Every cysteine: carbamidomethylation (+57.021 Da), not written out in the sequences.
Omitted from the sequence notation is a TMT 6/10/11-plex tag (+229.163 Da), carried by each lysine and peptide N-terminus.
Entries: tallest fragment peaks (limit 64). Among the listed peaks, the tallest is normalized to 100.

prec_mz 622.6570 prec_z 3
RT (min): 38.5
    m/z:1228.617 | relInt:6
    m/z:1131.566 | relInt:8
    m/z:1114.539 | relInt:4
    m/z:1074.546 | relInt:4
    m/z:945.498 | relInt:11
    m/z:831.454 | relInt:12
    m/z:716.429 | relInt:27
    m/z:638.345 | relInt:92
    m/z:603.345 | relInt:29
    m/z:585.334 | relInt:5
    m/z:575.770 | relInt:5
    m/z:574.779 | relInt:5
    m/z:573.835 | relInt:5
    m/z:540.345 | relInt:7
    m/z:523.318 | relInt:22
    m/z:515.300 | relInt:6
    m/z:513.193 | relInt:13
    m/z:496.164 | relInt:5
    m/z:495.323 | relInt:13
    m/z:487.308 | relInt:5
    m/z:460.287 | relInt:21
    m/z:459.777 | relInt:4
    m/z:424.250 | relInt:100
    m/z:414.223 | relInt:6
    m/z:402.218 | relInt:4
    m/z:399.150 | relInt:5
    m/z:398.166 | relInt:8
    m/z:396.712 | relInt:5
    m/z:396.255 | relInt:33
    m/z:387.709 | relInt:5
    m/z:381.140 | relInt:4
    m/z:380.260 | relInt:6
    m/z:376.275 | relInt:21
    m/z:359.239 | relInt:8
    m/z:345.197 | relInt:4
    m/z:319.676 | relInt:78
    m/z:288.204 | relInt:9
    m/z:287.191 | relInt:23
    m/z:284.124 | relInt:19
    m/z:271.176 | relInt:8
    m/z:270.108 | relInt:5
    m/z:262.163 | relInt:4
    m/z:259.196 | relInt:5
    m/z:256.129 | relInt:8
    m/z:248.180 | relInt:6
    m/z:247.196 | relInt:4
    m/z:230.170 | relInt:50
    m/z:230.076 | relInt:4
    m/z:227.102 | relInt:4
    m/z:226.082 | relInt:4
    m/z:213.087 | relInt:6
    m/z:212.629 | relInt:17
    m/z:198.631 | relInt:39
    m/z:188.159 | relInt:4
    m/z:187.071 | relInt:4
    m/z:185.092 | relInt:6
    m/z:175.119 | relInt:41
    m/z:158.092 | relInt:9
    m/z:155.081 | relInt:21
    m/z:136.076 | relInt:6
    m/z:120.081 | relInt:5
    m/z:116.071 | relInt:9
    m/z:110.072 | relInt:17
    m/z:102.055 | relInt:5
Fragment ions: b2 424.250; b4 638.345; b4++ 319.676; intact tag 230.170; y1 175.119; a2 396.255; y5 603.345; y6 716.429; b1 287.191; b3 523.318; y4 460.287; internal-PG 155.081; internal-PGE 284.124; imm. H 110.072; b2++ 212.629; a3 495.323; internal-PGEND 513.193; y7 831.454; y8 945.498; y1-NH3 158.092; y2 288.204; y2-NH3 271.176; y10 1131.566; y3 359.239; internal-PGEN 398.166; internal-DP-CO 185.092; internal-DP 213.087; y11 1228.617; b9++ 575.770; imm. E 102.055; y5-H2O 585.334; internal-DPGE 399.150; internal-DPG 270.108; a1 259.196; b6-H2O++ 387.709; b6++ 396.712; y9 1074.546; y10-NH3 1114.539; internal-GE 187.071; b3++ 262.163; internal-ND 230.076
Sequence: GHVDPGENDLE[Methyl]TALR, 0.90
Precursor mass error: +0.5 ppm; Share of listed intensity explained: 82%; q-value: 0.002; Order taken from the database: none

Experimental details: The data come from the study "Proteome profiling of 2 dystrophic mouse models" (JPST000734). The sample derives from Mus musculus. Experimental condition: strain: C57BL/6 background; material: tibialis anterior muscle; health: mixed: healthy and Duchenne muscular dystrophy models; multiplexed genotypes: wild type, mdx, mdx52 (3 mice each); fraction: IEF fraction 50. The proteins were cleaved with trypsin. Spectra were recorded on Q Exactive using HCD fragmentation.